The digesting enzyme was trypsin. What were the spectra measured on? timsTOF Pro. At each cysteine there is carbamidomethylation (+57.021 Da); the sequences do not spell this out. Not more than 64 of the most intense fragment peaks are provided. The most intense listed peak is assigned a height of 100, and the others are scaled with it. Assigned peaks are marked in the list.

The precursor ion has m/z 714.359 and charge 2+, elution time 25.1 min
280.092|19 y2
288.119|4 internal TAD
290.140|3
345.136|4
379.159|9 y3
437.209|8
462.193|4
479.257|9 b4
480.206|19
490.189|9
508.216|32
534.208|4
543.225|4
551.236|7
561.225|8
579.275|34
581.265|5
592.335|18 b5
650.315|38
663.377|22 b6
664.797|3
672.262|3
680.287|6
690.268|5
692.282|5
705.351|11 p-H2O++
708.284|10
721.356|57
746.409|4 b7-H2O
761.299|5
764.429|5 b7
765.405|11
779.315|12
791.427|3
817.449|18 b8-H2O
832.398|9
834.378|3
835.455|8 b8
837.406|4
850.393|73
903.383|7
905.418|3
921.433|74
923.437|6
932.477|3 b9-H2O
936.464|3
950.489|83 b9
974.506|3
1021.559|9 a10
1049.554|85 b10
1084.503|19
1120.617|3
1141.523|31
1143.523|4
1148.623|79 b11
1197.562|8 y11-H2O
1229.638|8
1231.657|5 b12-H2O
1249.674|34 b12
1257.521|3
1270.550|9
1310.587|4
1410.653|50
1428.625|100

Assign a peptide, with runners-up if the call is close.
VIHEIATADVVTC
Reliability: confident

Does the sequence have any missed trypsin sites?
Missed sites: 0.